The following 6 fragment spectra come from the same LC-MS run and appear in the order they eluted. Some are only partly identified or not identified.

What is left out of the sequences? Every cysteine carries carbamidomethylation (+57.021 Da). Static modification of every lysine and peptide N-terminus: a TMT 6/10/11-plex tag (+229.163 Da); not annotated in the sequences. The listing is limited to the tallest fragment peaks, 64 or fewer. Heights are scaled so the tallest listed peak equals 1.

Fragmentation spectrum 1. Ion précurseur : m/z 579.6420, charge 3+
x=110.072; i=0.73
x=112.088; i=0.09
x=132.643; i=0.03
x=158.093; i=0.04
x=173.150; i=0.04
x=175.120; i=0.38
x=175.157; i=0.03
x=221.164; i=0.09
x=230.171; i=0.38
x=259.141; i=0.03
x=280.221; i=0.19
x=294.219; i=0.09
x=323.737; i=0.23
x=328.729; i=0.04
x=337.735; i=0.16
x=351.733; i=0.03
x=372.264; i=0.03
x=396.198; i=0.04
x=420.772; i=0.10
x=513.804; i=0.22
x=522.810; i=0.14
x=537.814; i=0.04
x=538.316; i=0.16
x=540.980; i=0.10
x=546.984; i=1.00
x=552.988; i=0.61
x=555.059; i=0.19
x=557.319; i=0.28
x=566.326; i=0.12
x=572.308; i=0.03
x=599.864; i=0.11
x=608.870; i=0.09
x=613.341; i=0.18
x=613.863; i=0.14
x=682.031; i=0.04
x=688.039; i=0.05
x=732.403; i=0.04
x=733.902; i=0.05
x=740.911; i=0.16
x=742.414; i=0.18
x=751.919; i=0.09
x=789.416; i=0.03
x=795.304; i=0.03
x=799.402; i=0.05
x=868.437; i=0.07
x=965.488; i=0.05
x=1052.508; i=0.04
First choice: KSPS(ph)ADSIHTR, 90%; alternatively KS(ph)PSADSIHTR, 10%
The site of the modification is ambiguous.
Monoisotopic mass: 1735.9024 Da; Precursor error: +1.0 ppm; Bond coverage: 5 of 10; Protein match: Phosphatidylinositide phosphatase SAC2 (Inpp5f, Q8CDA1); Protein positions: 940-950; Organism: Mus musculus; Measured neutral mass: 1735.904 Da
Matched peaks, taking the likeliest candidate:
x=110.072; i=0.73; assignment=Imm-H
x=112.088; i=0.09; assignment=Imm-R-NH3
x=132.643; i=0.03; assignment=?
x=158.093; i=0.04; assignment=y(1)-NH3
x=173.150; i=0.04; assignment=?
x=175.120; i=0.38; assignment=y(1)
x=175.157; i=0.03; assignment=?
x=221.164; i=0.09; assignment=?
x=230.171; i=0.38; assignment=intact tag
x=259.141; i=0.03; assignment=y(2)-NH3
x=280.221; i=0.19; assignment=?
x=294.219; i=0.09; assignment=b(1)++
x=323.737; i=0.23; assignment=?
x=328.729; i=0.04; assignment=b(2)-H2O++
x=337.735; i=0.16; assignment=b(2)++
x=351.733; i=0.03; assignment=?
x=372.264; i=0.03; assignment=?
x=396.198; i=0.04; assignment=y(3)-NH3
x=420.772; i=0.10; assignment=b(4)-H3PO4++
x=513.804; i=0.22; assignment=b(6)-H3PO4++
x=522.810; i=0.14; assignment=?
x=537.814; i=0.04; assignment=?
x=538.316; i=0.16; assignment=?
x=540.980; i=0.10; assignment=?
x=546.984; i=1.00; assignment=precursor-H3PO4+++
x=552.988; i=0.61; assignment=?
x=555.059; i=0.19; assignment=?
x=557.319; i=0.28; assignment=b(7)-H3PO4++
x=566.326; i=0.12; assignment=?
x=572.308; i=0.03; assignment=?
x=599.864; i=0.11; assignment=?
x=608.870; i=0.09; assignment=?
x=613.341; i=0.18; assignment=y(5)
x=613.863; i=0.14; assignment=b(8)-H3PO4++
x=682.031; i=0.04; assignment=?
x=688.039; i=0.05; assignment=?
x=732.403; i=0.04; assignment=?
x=733.902; i=0.05; assignment=?
x=740.911; i=0.16; assignment=?
x=742.414; i=0.18; assignment=?
x=751.919; i=0.09; assignment=?
x=789.416; i=0.03; assignment=?
x=795.304; i=0.03; assignment=?
x=799.402; i=0.05; assignment=y(7)
x=868.437; i=0.07; assignment=y(8)-H3PO4
x=965.488; i=0.05; assignment=y(9)-H3PO4
x=1052.508; i=0.04; assignment=y(10)-H3PO4

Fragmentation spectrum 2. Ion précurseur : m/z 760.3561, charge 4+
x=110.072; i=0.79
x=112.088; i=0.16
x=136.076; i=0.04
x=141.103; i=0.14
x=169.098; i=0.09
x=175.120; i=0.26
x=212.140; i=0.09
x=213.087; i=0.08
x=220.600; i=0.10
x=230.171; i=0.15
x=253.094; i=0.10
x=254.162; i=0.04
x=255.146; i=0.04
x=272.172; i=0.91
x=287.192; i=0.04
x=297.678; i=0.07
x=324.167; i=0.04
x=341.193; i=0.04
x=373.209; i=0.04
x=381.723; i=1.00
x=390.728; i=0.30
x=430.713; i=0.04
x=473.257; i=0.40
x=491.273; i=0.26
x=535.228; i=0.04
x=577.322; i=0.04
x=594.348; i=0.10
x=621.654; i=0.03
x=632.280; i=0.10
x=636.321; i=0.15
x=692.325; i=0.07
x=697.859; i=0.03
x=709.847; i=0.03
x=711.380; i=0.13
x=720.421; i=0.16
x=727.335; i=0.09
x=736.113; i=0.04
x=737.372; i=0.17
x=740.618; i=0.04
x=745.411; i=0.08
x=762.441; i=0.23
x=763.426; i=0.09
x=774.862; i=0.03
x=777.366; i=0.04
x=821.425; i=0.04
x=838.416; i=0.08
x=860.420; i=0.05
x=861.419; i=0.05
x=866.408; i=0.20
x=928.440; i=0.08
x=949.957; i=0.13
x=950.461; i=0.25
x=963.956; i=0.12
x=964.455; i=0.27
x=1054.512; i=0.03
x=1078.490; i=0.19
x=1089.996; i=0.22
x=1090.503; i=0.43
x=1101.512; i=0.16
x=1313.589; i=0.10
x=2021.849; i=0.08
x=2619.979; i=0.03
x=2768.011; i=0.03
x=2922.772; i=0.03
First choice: GADYTEPDSPREPPGGAHDPAPRS(ph)PR, 99%
Monoisotopic mass: 3037.3882 Da; Precursor error: +2.3 ppm; Bond coverage: 13 of 25; Protein match: Voltage-dependent P/Q-type calcium channel subunit alpha-1A (Cacna1a, P97445); Protein positions: 2295-2320; Organism: Mus musculus; Measured neutral mass: 3037.395 Da
Matched peaks:
x=110.072; i=0.79; assignment=Imm-H
x=112.088; i=0.16; assignment=Imm-R-NH3
x=136.076; i=0.04; assignment=Imm-Y
x=141.103; i=0.14; assignment=int. PA-CO
x=169.098; i=0.09; assignment=int. PA
x=175.120; i=0.26; assignment=y(1)
x=212.140; i=0.09; assignment=?
x=213.087; i=0.08; assignment=int. PD
x=220.600; i=0.10; assignment=?
x=230.171; i=0.15; assignment=intact tag
x=253.094; i=0.10; assignment=int. HD
x=254.162; i=0.04; assignment=y(2)-H2O
x=255.146; i=0.04; assignment=y(2)-NH3
x=272.172; i=0.91; assignment=y(2)
x=287.192; i=0.04; assignment=b(1)
x=297.678; i=0.07; assignment=y(5)-H3PO4++
x=324.167; i=0.04; assignment=?
x=341.193; i=0.04; assignment=y(3)-H3PO4
x=373.209; i=0.04; assignment=?
x=381.723; i=1.00; assignment=y(7)-H3PO4++
x=390.728; i=0.30; assignment=?
x=430.713; i=0.04; assignment=y(7)++
x=473.257; i=0.40; assignment=b(3)
x=491.273; i=0.26; assignment=?
x=535.228; i=0.04; assignment=int. PGGAHD
x=577.322; i=0.04; assignment=?
x=594.348; i=0.10; assignment=y(5)-H3PO4
x=621.654; i=0.03; assignment=?
x=632.280; i=0.10; assignment=?
x=636.321; i=0.15; assignment=b(4)
x=692.325; i=0.07; assignment=y(5)
x=697.859; i=0.03; assignment=?
x=709.847; i=0.03; assignment=b(11)++
x=711.380; i=0.13; assignment=?
x=720.421; i=0.16; assignment=?
x=727.335; i=0.09; assignment=?
x=736.113; i=0.04; assignment=?
x=737.372; i=0.17; assignment=b(5)
x=740.618; i=0.04; assignment=?
x=745.411; i=0.08; assignment=?
x=762.441; i=0.23; assignment=y(7)-H3PO4
x=763.426; i=0.09; assignment=?
x=774.862; i=0.03; assignment=?
x=777.366; i=0.04; assignment=?
x=821.425; i=0.04; assignment=?
x=838.416; i=0.08; assignment=a(6)
x=860.420; i=0.05; assignment=y(7)
x=861.419; i=0.05; assignment=y(7) isotope
x=866.408; i=0.20; assignment=b(6)
x=928.440; i=0.08; assignment=b(16)++
x=949.957; i=0.13; assignment=?
x=950.461; i=0.25; assignment=?
x=963.956; i=0.12; assignment=b(17)++
x=964.455; i=0.27; assignment=b(17)++ isotope
x=1054.512; i=0.03; assignment=?
x=1078.490; i=0.19; assignment=b(8)
x=1089.996; i=0.22; assignment=b(19)++
x=1090.503; i=0.43; assignment=b(19)++ isotope
x=1101.512; i=0.16; assignment=?
x=1313.589; i=0.10; assignment=?
x=2021.849; i=0.08; assignment=?
x=2619.979; i=0.03; assignment=?
x=2768.011; i=0.03; assignment=?
x=2922.772; i=0.03; assignment=?

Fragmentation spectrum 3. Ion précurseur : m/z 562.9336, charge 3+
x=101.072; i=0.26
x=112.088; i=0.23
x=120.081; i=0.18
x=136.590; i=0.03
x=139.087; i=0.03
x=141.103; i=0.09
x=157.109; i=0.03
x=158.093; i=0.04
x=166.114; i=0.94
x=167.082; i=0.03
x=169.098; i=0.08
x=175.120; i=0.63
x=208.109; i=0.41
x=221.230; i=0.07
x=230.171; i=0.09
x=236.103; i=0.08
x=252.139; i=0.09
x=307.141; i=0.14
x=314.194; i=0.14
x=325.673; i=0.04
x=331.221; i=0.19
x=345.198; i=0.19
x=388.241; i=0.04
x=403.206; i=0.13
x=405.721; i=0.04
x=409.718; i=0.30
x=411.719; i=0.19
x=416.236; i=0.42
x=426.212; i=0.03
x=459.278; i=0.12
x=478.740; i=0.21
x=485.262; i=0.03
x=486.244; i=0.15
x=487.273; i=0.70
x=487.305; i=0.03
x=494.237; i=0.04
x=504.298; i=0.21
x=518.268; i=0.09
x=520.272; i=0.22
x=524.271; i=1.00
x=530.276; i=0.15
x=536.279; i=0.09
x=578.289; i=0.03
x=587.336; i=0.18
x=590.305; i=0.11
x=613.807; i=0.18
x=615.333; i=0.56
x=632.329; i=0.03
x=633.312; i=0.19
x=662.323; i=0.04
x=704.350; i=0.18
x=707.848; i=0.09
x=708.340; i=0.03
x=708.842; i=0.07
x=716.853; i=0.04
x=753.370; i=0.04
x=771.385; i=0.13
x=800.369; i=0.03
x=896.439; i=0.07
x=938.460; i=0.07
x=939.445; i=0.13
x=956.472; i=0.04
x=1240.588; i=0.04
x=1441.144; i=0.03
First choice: DAAQSS(ph)PAFGDRR, 80%; alternatively DAAQS(ph)SPAFGDRR, 20%
The site of the modification is ambiguous.
Protein match: Delta-aminolevulinic acid dehydratase (Alad, P10518); Protein positions: 210-222; Organism: Mus musculus; Measured neutral mass: 1685.779 Da
Matched peaks, taking the likeliest candidate:
x=101.072; i=0.26; assignment=Imm-Q
x=112.088; i=0.23; assignment=Imm-R-NH3
x=120.081; i=0.18; assignment=Imm-F
x=136.590; i=0.03; assignment=?
x=139.087; i=0.03; assignment=?
x=141.103; i=0.09; assignment=int. PA-CO
x=157.109; i=0.03; assignment=y(1)-H2O
x=158.093; i=0.04; assignment=y(1)-NH3
x=166.114; i=0.94; assignment=y(2)++
x=167.082; i=0.03; assignment=?
x=169.098; i=0.08; assignment=int. PA
x=175.120; i=0.63; assignment=y(1)
x=208.109; i=0.41; assignment=?
x=221.230; i=0.07; assignment=?
x=230.171; i=0.09; assignment=intact tag
x=236.103; i=0.08; assignment=?
x=252.139; i=0.09; assignment=y(4)++
x=307.141; i=0.14; assignment=?
x=314.194; i=0.14; assignment=y(2)-NH3
x=325.673; i=0.04; assignment=y(5)++
x=331.221; i=0.19; assignment=y(2)
x=345.198; i=0.19; assignment=b(1)
x=388.241; i=0.04; assignment=a(2)
x=403.206; i=0.13; assignment=?
x=405.721; i=0.04; assignment=?
x=409.718; i=0.30; assignment=y(7)++
x=411.719; i=0.19; assignment=?
x=416.236; i=0.42; assignment=b(2)
x=426.212; i=0.03; assignment=?
x=459.278; i=0.12; assignment=a(3)
x=478.740; i=0.21; assignment=?
x=485.262; i=0.03; assignment=y(4)-H2O
x=486.244; i=0.15; assignment=y(4)-NH3
x=487.273; i=0.70; assignment=b(3)
x=487.305; i=0.03; assignment=?
x=494.237; i=0.04; assignment=?
x=504.298; i=0.21; assignment=?
x=518.268; i=0.09; assignment=?
x=520.272; i=0.22; assignment=?
x=524.271; i=1.00; assignment=?
x=530.276; i=0.15; assignment=precursor-H3PO4+++
x=536.279; i=0.09; assignment=?
x=578.289; i=0.03; assignment=?
x=587.336; i=0.18; assignment=a(4)
x=590.305; i=0.11; assignment=?
x=613.807; i=0.18; assignment=?
x=615.333; i=0.56; assignment=b(4)
x=632.329; i=0.03; assignment=y(5)-H2O
x=633.312; i=0.19; assignment=y(5)-NH3
x=662.323; i=0.04; assignment=?
x=704.350; i=0.18; assignment=y(6)-NH3
x=707.848; i=0.09; assignment=b(12)-H3PO4++
x=708.340; i=0.03; assignment=?
x=708.842; i=0.07; assignment=?
x=716.853; i=0.04; assignment=?
x=753.370; i=0.04; assignment=?
x=771.385; i=0.13; assignment=b(6)-H3PO4
x=800.369; i=0.03; assignment=?
x=896.439; i=0.07; assignment=?
x=938.460; i=0.07; assignment=?
x=939.445; i=0.13; assignment=?
x=956.472; i=0.04; assignment=?
x=1240.588; i=0.04; assignment=?
x=1441.144; i=0.03; assignment=?

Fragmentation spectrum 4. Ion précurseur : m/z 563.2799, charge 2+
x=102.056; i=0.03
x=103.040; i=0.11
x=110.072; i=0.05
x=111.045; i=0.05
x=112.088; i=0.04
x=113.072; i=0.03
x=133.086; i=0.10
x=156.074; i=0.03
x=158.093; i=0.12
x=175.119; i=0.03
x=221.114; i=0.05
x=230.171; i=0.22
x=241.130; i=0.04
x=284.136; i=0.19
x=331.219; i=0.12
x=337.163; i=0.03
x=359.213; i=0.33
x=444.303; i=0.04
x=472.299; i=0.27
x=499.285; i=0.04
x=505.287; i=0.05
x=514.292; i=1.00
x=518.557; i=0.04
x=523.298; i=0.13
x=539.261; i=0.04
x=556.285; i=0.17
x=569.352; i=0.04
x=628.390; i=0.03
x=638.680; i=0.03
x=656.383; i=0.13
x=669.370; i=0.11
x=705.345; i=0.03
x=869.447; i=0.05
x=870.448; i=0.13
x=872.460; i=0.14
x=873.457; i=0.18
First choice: ELPSAGS(ph)R, 75%; alternatively ELPS(ph)AGSR, 25%
The site of the modification is ambiguous.
Protein match: Dynamin-1-like protein (Dnm1l, Q8K1M6); Protein positions: 523-530; Organism: Mus musculus; Measured neutral mass: 1124.545 Da
Matched peaks, taking the likeliest candidate:
x=102.056; i=0.03; assignment=Imm-E
x=103.040; i=0.11; assignment=?
x=110.072; i=0.05; assignment=?
x=111.045; i=0.05; assignment=?
x=112.088; i=0.04; assignment=Imm-R-NH3
x=113.072; i=0.03; assignment=?
x=133.086; i=0.10; assignment=?
x=156.074; i=0.03; assignment=?
x=158.093; i=0.12; assignment=y(1)-NH3
x=175.119; i=0.03; assignment=y(1)
x=221.114; i=0.05; assignment=?
x=230.171; i=0.22; assignment=intact tag
x=241.130; i=0.04; assignment=?
x=284.136; i=0.19; assignment=?
x=331.219; i=0.12; assignment=a(1)
x=337.163; i=0.03; assignment=?
x=359.213; i=0.33; assignment=b(1)
x=444.303; i=0.04; assignment=a(2)
x=472.299; i=0.27; assignment=b(2)
x=499.285; i=0.04; assignment=?
x=505.287; i=0.05; assignment=?
x=514.292; i=1.00; assignment=precursor-H3PO4++
x=518.557; i=0.04; assignment=?
x=523.298; i=0.13; assignment=?
x=539.261; i=0.04; assignment=?
x=556.285; i=0.17; assignment=y(6)-H3PO4
x=569.352; i=0.04; assignment=b(3)
x=628.390; i=0.03; assignment=a(4)
x=638.680; i=0.03; assignment=?
x=656.383; i=0.13; assignment=b(4)
x=669.370; i=0.11; assignment=y(7)-H3PO4
x=705.345; i=0.03; assignment=?
x=869.447; i=0.05; assignment=?
x=870.448; i=0.13; assignment=?
x=872.460; i=0.14; assignment=?
x=873.457; i=0.18; assignment=?

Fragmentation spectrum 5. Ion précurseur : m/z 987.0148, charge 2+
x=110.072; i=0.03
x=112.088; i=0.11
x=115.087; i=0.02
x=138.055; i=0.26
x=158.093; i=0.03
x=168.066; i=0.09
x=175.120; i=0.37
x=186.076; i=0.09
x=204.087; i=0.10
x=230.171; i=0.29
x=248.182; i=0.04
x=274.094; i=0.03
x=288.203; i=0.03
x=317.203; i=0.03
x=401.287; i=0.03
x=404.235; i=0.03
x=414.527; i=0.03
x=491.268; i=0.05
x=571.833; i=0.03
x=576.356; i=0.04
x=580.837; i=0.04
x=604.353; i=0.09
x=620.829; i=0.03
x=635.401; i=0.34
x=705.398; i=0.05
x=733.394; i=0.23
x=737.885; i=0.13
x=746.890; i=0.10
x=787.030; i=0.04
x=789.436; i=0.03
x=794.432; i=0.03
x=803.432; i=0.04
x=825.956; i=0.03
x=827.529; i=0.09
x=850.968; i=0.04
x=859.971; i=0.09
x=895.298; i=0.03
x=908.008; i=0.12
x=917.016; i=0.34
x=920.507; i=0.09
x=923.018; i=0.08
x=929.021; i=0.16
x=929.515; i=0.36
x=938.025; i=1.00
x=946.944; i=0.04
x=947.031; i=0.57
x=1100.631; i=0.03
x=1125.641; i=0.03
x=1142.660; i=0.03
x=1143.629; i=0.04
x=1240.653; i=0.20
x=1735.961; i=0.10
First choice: SSSLEPQRGS(ph)PHLLR, 99%
Monoisotopic mass: 1972.0094 Da; Precursor error: +2.8 ppm; Bond coverage: 9 of 14; Protein match: Transmembrane and coiled-coil domains protein 2 (Tmcc2, Q80W04); Protein positions: 180-194; Organism: Mus musculus; Measured neutral mass: 1972.015 Da
Matched peaks:
x=110.072; i=0.03; assignment=Imm-H
x=112.088; i=0.11; assignment=Imm-R-NH3
x=115.087; i=0.02; assignment=?
x=138.055; i=0.26; assignment=?
x=158.093; i=0.03; assignment=y(1)-NH3
x=168.066; i=0.09; assignment=?
x=175.120; i=0.37; assignment=y(1)
x=186.076; i=0.09; assignment=?
x=204.087; i=0.10; assignment=?
x=230.171; i=0.29; assignment=intact tag
x=248.182; i=0.04; assignment=?
x=274.094; i=0.03; assignment=?
x=288.203; i=0.03; assignment=y(2)
x=317.203; i=0.03; assignment=b(1)
x=401.287; i=0.03; assignment=y(3)
x=404.235; i=0.03; assignment=b(2)
x=414.527; i=0.03; assignment=?
x=491.268; i=0.05; assignment=b(3)
x=571.833; i=0.03; assignment=y(10)-H3PO4++
x=576.356; i=0.04; assignment=a(4)
x=580.837; i=0.04; assignment=?
x=604.353; i=0.09; assignment=b(4)
x=620.829; i=0.03; assignment=?
x=635.401; i=0.34; assignment=y(5)
x=705.398; i=0.05; assignment=a(5)
x=733.394; i=0.23; assignment=b(5)
x=737.885; i=0.13; assignment=b(12)-H3PO4++
x=746.890; i=0.10; assignment=?
x=787.030; i=0.04; assignment=?
x=789.436; i=0.03; assignment=?
x=794.432; i=0.03; assignment=b(13)-H3PO4++
x=803.432; i=0.04; assignment=?
x=825.956; i=0.03; assignment=?
x=827.529; i=0.09; assignment=?
x=850.968; i=0.04; assignment=b(14)-H3PO4++
x=859.971; i=0.09; assignment=?
x=895.298; i=0.03; assignment=?
x=908.008; i=0.12; assignment=?
x=917.016; i=0.34; assignment=?
x=920.507; i=0.09; assignment=?
x=923.018; i=0.08; assignment=?
x=929.021; i=0.16; assignment=?
x=929.515; i=0.36; assignment=?
x=938.025; i=1.00; assignment=precursor-H3PO4++
x=946.944; i=0.04; assignment=?
x=947.031; i=0.57; assignment=?
x=1100.631; i=0.03; assignment=?
x=1125.641; i=0.03; assignment=?
x=1142.660; i=0.03; assignment=y(10)-H3PO4
x=1143.629; i=0.04; assignment=?
x=1240.653; i=0.20; assignment=?
x=1735.961; i=0.10; assignment=?

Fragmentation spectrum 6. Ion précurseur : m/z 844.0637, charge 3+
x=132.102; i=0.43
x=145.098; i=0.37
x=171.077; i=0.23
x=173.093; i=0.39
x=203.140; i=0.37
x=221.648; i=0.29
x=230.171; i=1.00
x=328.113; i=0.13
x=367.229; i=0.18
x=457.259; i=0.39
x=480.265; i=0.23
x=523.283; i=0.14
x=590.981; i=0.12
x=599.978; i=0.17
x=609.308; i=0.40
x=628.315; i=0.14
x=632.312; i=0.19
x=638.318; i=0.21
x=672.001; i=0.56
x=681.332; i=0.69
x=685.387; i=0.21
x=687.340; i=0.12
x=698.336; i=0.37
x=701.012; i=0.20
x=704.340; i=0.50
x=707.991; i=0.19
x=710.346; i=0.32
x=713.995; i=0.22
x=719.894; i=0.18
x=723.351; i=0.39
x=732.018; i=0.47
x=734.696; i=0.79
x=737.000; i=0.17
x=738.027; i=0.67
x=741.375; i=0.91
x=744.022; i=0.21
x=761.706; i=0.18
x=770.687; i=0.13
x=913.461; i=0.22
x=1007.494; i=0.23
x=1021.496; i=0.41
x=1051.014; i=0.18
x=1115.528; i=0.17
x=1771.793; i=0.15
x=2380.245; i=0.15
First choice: HSATDKRDS(ph)EEESESTAL, 85%; alternatively anything else, 15%
Monoisotopic mass: 2529.1638 Da; Precursor error: +2.2 ppm; Bond coverage: 5 of 17; Protein match: Rho GTPase-activating protein 44 (Arhgap44, Q5SSM3); Protein positions: 797-814; Organism: Mus musculus; Measured neutral mass: 2529.169 Da
Matched peaks:
x=132.102; i=0.43; assignment=y(1)
x=145.098; i=0.37; assignment=?
x=171.077; i=0.23; assignment=?
x=173.093; i=0.39; assignment=?
x=203.140; i=0.37; assignment=y(2)
x=221.648; i=0.29; assignment=?
x=230.171; i=1.00; assignment=intact tag
x=328.113; i=0.13; assignment=?
x=367.229; i=0.18; assignment=b(1)
x=457.259; i=0.39; assignment=?
x=480.265; i=0.23; assignment=?
x=523.283; i=0.14; assignment=?
x=590.981; i=0.12; assignment=?
x=599.978; i=0.17; assignment=?
x=609.308; i=0.40; assignment=?
x=628.315; i=0.14; assignment=?
x=632.312; i=0.19; assignment=?
x=638.318; i=0.21; assignment=?
x=672.001; i=0.56; assignment=?
x=681.332; i=0.69; assignment=?
x=685.387; i=0.21; assignment=b(8)++
x=687.340; i=0.12; assignment=?
x=698.336; i=0.37; assignment=?
x=701.012; i=0.20; assignment=?
x=704.340; i=0.50; assignment=?
x=707.991; i=0.19; assignment=?
x=710.346; i=0.32; assignment=?
x=713.995; i=0.22; assignment=?
x=719.894; i=0.18; assignment=b(9)-H3PO4++
x=723.351; i=0.39; assignment=?
x=732.018; i=0.47; assignment=?
x=734.696; i=0.79; assignment=?
x=737.000; i=0.17; assignment=?
x=738.027; i=0.67; assignment=?
x=741.375; i=0.91; assignment=b(5)
x=744.022; i=0.21; assignment=?
x=761.706; i=0.18; assignment=?
x=770.687; i=0.13; assignment=?
x=913.461; i=0.22; assignment=b(12)-H3PO4++
x=1007.494; i=0.23; assignment=?
x=1021.496; i=0.41; assignment=b(14)-H3PO4++
x=1051.014; i=0.18; assignment=?
x=1115.528; i=0.17; assignment=b(16)-H3PO4++
x=1771.793; i=0.15; assignment=y(13)-H2O
x=2380.245; i=0.15; assignment=?

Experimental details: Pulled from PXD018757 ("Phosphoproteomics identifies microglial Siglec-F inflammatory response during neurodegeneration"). The material is from Mus musculus. Protease used: trypsin. Fragmentation was done with HCD.